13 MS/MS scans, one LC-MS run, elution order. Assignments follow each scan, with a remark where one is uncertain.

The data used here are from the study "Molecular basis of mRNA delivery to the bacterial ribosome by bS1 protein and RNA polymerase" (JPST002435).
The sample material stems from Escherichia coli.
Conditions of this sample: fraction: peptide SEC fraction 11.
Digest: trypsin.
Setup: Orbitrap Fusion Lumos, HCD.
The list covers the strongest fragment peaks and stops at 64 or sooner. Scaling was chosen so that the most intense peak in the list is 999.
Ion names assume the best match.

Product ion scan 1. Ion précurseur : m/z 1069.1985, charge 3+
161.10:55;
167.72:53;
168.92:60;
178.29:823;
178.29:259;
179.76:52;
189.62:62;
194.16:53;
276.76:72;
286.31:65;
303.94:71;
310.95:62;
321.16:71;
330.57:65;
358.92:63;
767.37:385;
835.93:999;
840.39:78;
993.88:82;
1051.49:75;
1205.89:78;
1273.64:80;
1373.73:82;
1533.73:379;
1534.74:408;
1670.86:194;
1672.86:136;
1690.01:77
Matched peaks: no ion series assigned
Sequence: not identified
Precursor neutral mass: 3204.574 Da

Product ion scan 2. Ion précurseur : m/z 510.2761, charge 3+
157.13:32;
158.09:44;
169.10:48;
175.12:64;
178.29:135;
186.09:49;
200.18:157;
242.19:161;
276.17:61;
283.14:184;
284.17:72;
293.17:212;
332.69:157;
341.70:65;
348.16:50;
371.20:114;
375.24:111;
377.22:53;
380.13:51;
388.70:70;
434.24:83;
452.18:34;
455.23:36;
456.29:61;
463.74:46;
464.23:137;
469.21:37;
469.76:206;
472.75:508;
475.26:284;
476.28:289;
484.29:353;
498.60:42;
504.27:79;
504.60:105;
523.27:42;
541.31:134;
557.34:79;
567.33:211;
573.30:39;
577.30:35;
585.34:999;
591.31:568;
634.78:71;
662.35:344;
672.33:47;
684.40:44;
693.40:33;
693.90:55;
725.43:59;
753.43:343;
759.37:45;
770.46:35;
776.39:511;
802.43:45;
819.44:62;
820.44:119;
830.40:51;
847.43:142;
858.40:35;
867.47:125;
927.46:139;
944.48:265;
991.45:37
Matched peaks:
ion	m/z
y1-NH3	158.09
internal-PA	169.10
y1	175.12
internal-AN	186.09
y2	276.17
internal-PAN	283.14
b5-H2O 2+	284.17
b5 2+	293.17
b6-H2O 2+	332.69
b6 2+	341.70
b3	371.20
y3	375.24
b7 2+	377.22
y7 2+	388.70
b8 2+	434.24
a4	456.29
y9-H2O 2+	463.74
y9-NH3 2+	464.23
internal-PANAD	469.21
b9 2+	469.76
y9 2+	472.75
y4	476.28
b4	484.29
prec-H2O 3+	504.27
prec-NH3 3+	504.60
y10 2+	523.27
a5	557.34
b5-H2O	567.33
y5-H2O	573.30
b5	585.34
y5	591.31
y6	662.35
a7	725.43
b7	753.43
y7-NH3	759.37
y7	776.39
y8-NH3	830.40
y8	847.43
b8	867.47
y9-NH3	927.46
y9	944.48
Sequence: RAE(me)ITPANADTVTR (60%); R(me)AEITPANADTVTR (30%)
Protein's organism: Escherichia coli
Precursor neutral mass: 1527.806 Da

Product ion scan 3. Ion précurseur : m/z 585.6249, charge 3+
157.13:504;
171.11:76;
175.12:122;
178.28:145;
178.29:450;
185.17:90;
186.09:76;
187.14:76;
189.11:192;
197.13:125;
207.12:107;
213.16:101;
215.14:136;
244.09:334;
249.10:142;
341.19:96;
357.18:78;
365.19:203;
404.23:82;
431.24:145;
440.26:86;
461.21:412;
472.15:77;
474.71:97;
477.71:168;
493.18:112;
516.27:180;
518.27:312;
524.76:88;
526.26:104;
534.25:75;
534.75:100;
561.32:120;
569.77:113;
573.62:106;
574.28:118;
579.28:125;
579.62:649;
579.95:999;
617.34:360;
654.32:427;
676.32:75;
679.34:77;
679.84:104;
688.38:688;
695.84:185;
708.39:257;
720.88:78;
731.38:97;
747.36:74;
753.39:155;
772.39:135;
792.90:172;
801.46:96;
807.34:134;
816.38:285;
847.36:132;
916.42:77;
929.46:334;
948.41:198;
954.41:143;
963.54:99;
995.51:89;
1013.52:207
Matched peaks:
ion	m/z
b2-NH3	249.10
y3	341.19
b3	365.19
b7 2+	404.23
y4	440.26
y8 2+	474.71
b5	561.32
prec-H2O 3+	579.62
prec-NH3 3+	579.95
y12 2+	695.84
b6	708.39
y7	847.36
y8	948.41
Sequence: QHVPVFVTDEM(diox)VGHK (85%)
Precursor error: +4.1 ppm
Protein's organism: Escherichia coli
Precursor neutral mass: 1753.853 Da

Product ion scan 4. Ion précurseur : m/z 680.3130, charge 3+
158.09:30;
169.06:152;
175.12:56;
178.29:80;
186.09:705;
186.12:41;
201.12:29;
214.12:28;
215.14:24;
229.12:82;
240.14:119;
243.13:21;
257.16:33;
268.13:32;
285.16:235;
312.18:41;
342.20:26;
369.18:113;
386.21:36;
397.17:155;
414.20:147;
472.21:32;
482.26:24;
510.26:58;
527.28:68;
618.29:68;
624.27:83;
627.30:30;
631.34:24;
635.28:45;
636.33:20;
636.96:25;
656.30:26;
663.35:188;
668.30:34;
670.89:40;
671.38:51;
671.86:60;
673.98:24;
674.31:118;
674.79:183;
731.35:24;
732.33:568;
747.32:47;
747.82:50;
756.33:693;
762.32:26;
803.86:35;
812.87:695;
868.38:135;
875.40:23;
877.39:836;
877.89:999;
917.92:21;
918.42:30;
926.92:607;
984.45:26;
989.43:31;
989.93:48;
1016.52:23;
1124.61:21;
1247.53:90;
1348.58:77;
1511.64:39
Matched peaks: no ion series assigned
Sequence: not identified
Precursor neutral mass: 2037.917 Da

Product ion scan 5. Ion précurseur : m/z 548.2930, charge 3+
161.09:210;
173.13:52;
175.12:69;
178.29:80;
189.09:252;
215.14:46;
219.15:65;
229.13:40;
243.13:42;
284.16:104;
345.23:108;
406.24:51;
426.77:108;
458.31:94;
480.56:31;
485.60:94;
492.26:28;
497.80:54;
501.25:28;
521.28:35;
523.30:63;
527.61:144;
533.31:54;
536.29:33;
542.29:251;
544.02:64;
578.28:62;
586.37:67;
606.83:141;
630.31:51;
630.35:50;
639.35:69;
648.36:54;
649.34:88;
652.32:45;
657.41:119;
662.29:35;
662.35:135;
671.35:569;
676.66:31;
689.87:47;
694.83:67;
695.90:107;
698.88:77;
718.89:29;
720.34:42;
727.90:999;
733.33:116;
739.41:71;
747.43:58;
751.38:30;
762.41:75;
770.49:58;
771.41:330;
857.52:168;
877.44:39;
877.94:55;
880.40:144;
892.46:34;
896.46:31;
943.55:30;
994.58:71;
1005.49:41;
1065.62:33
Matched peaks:
ion	m/z
a2	161.09
b2	189.09
internal-IE-CO	215.14
internal-IE	243.13
b3-H2O	284.16
y3	345.23
y4	458.31
y13 3+	485.60
y9 2+	497.80
y10 2+	533.31
prec-H2O 3+	542.29
y5	586.37
y11 2+	606.83
y12-CH4SO 2+	639.35
y6	657.41
y12-H2O 2+	662.35
y12 2+	671.35
y13-CH4SO 2+	695.90
y13-H2O 2+	718.89
y13 2+	727.90
y14-CH4SO 2+	739.41
y14-H2O 2+	762.41
y7	770.49
y14 2+	771.41
y8	857.52
y9	994.58
y10	1065.62
Sequence: TSIEM(ox)AHSLAQIGVR(me) (65%)
Precursor neutral mass: 1641.857 Da

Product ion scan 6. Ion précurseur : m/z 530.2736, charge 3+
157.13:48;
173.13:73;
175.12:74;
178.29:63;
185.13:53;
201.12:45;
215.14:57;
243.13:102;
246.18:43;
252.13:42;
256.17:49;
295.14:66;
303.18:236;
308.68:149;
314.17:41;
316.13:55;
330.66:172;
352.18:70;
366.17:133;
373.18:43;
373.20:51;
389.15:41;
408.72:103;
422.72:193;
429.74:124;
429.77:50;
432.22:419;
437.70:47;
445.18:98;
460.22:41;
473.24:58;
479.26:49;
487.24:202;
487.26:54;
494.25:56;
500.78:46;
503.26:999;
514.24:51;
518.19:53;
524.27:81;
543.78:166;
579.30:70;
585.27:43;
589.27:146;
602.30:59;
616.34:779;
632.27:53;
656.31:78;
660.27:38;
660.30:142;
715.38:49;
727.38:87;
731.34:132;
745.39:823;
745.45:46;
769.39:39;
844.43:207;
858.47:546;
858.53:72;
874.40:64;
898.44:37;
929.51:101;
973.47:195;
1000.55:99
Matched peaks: no ion series assigned
Sequence: unidentified
Precursor neutral mass: 1587.799 Da

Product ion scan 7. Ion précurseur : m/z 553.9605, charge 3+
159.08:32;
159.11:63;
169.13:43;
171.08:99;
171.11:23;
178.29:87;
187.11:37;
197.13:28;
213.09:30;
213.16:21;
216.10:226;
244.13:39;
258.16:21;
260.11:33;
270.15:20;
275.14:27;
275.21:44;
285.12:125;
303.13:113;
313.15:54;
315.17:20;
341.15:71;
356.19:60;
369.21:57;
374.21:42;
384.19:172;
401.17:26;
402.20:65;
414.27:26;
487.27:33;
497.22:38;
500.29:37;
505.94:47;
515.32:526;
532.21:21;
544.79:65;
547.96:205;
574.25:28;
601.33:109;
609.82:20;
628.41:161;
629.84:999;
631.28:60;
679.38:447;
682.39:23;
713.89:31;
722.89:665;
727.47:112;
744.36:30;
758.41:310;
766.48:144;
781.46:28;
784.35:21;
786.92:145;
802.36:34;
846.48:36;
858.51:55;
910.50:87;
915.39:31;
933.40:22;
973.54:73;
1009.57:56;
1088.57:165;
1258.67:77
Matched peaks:
ion	m/z
internal-AS	159.08
internal-SV-CO	159.11
internal-GI	171.11
internal-SV	187.11
internal-VI	213.16
b3	216.10
internal-SVG	244.13
y4 2+	258.16
a4	275.14
y2	275.21
b4-H2O	285.12
b4	303.13
internal-GASV	315.17
internal-PE(me)K	369.21
a5	374.21
b5-H2O	384.19
internal-GIDD	401.17
b5	402.20
y8 2+	487.27
y14 3+	505.94
y4	515.32
y9 2+	544.79
prec-H2O 3+	547.96
y10 2+	601.33
y5	628.41
y11 2+	629.84
y12 2+	679.38
y13-H2O 2+	713.89
y13 2+	722.89
y6	727.47
y14 2+	758.41
b9-H2O	784.35
y15 2+	786.92
b9	802.36
y7	858.51
b10-H2O	915.39
b10	933.40
y8	973.54
y9	1088.57
y11	1258.67
Sequence: SGASVGIDDMVIPE(me)KK (85%)
Precursor error: +2.9 ppm
Protein's organism: Escherichia coli
Precursor neutral mass: 1658.860 Da

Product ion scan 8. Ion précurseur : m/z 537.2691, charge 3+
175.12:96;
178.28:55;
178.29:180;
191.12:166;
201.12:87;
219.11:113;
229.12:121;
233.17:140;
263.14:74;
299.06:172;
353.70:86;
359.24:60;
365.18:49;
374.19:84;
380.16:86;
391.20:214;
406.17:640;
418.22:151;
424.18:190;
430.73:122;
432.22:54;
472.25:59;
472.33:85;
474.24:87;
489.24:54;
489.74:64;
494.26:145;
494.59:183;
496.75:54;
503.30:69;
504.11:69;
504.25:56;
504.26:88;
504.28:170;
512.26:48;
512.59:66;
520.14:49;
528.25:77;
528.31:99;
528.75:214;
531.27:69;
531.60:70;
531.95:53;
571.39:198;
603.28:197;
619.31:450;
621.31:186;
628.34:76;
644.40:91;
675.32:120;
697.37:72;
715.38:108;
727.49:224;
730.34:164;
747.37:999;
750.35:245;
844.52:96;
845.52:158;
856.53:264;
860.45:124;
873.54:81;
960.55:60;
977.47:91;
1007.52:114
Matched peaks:
ion	m/z
y6-H2O 2+	365.18
y6 2+	374.19
y7 2+	430.73
y8 2+	512.26
prec-H2O 3+	531.27
prec-NH3 3+	531.60
y6-NH3	730.34
y6	747.37
b6	750.35
y7	860.45
Sequence: IAE(me)QMYLDNKENK (35%)
Precursor neutral mass: 1608.785 Da

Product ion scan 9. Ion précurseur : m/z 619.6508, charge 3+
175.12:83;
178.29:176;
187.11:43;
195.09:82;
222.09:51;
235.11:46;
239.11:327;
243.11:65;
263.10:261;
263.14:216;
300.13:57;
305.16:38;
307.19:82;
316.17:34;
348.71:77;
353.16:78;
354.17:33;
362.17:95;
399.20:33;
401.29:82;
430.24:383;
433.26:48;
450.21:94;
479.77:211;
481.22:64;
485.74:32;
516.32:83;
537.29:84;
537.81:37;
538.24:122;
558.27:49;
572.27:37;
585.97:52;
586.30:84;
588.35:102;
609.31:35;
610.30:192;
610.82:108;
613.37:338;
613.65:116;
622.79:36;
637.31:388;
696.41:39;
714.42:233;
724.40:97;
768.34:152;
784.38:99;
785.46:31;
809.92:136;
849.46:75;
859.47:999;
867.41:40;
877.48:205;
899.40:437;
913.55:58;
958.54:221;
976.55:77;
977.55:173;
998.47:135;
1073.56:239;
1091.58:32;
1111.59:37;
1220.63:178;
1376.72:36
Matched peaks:
ion	m/z
y1	175.12
internal-FD-CO	235.11
b2	239.11
internal-NQ	243.11
internal-FD	263.10
internal-VY	263.14
internal-NQG	300.13
y5 2+	307.19
y6 2+	348.71
b3	353.16
internal-VFD	362.17
internal-NQGV	399.20
y3	401.29
y7 2+	430.24
b8 2+	450.21
y8 2+	479.77
b4	481.22
y4	516.32
y9 2+	537.29
b5	538.24
b10-H2O 2+	572.27
y15 3+	585.97
y15 3+ isotope	586.30
a6	609.31
y10 2+	610.82
y5	613.37
prec-H2O 3+	613.65
b11 2+	622.79
b6	637.31
y6	696.41
b7	784.38
y14 2+	809.92
y7	859.47
b8	899.40
y8	958.54
b9	998.47
y9	1073.56
y10	1220.63
y12	1376.72
Sequence: THNQGVFDVYT(-h2o)PDILR (50%)
Precursor neutral mass: 1855.931 Da

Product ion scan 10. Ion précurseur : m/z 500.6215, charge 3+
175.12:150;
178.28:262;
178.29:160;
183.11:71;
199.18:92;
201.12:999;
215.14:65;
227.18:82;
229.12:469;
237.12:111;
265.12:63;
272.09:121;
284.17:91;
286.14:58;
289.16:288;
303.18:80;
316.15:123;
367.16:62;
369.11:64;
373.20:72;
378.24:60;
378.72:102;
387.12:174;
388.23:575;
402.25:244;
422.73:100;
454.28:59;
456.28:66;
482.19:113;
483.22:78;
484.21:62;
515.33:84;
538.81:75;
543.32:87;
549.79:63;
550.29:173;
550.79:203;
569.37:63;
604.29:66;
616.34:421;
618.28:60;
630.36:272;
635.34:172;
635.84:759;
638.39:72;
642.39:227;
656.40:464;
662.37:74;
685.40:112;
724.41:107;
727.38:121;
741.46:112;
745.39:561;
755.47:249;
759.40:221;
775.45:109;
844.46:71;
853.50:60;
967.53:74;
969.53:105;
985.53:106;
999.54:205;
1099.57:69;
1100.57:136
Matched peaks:
ion	m/z
y1	175.12
b2-NH3	183.11
y2	289.16
y6 2+	373.20
b7 2+	378.24
y3	388.23
y7 2+	422.73
b4	456.28
b5	543.32
y5	616.34
b6-H2O	638.39
b6	656.40
y6-H2O	727.38
y6	745.39
b7	755.47
y7	844.46
b9	999.54
Sequence: AKLE(me)SLVEDLVNR (85%)
Precursor error: +4.8 ppm
Protein's organism: Escherichia coli
Precursor neutral mass: 1498.843 Da

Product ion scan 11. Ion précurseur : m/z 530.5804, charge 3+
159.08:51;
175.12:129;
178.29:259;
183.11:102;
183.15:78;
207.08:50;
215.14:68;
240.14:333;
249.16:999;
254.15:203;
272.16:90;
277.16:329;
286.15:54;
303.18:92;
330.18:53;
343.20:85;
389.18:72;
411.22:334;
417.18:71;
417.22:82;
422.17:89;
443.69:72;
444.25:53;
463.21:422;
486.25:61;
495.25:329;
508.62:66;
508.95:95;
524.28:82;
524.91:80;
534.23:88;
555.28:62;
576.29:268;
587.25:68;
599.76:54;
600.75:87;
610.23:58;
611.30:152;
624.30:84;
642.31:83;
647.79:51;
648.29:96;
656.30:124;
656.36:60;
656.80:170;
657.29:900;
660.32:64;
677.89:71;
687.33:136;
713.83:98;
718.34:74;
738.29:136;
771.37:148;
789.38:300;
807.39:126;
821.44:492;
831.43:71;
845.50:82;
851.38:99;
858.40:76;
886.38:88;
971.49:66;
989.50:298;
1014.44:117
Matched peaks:
ion	m/z
y1	175.12
a2	249.16
b2	277.16
y2-NH3	286.15
y2	303.18
y6 2+	422.17
y3	463.21
prec-NH3 3+	524.91
y8-H2O 2+	534.23
y4	576.29
y9 2+	600.75
y10-H2O 2+	648.29
y10 2+	657.29
y5-NH3	687.33
y11 2+	713.83
b7	886.38
b8	1014.44
Sequence: YIIDELDQIC(cam)QR and an aluminium ion in place of three protons (+23.958 Da), position not fixed by the fragments (90%)
Protein's organism: Escherichia coli
Precursor neutral mass: 1588.719 Da

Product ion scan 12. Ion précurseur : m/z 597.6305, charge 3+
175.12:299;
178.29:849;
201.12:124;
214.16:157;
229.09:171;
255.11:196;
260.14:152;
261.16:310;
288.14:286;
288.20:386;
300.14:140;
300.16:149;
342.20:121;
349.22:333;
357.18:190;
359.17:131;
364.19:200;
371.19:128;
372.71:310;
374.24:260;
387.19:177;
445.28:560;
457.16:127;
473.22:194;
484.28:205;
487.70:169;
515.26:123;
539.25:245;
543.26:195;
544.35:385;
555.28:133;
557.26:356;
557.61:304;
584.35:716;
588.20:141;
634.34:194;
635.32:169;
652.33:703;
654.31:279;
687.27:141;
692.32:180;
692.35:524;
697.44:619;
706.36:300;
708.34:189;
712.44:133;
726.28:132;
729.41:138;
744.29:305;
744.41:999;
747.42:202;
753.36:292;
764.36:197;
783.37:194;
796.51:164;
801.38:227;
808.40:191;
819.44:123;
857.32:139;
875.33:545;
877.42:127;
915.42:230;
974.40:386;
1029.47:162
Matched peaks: no ion series assigned
Sequence: none found
Precursor neutral mass: 1789.870 Da

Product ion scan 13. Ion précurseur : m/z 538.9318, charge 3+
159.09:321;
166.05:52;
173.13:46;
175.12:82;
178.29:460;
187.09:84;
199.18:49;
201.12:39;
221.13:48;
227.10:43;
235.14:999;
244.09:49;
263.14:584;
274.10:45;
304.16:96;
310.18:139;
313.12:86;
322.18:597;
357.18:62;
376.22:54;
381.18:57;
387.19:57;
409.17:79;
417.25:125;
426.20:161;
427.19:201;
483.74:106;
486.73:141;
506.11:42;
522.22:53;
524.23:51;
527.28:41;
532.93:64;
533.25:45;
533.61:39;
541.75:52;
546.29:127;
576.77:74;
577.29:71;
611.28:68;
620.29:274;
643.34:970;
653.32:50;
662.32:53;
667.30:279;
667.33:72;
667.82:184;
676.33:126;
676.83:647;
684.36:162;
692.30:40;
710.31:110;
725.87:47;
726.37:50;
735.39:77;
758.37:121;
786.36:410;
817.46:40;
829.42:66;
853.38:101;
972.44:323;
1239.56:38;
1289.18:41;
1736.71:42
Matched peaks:
ion	m/z
immonium W	159.09
internal-LS-CO	173.13
y1	175.12
internal-LS	201.12
internal-PE	227.10
a2	235.14
b2	263.14
y2	304.16
y5 2+	322.18
b3	376.22
y3	417.25
prec-H2O 3+	532.93
prec-NH3 3+	533.25
y4	546.29
y9 2+	576.77
y10-H2O 2+	611.28
y10 2+	620.29
y5	643.34
y11-H2O 2+	667.82
y11 2+	676.83
a7	758.37
b7	786.36
y6	829.42
b8	972.44
y10	1239.56
Sequence: YVLSADIWPELER plus an aluminium ion in place of three protons (+23.958 Da), site not determined (90%)
Protein's organism: Escherichia coli
Precursor neutral mass: 1613.774 Da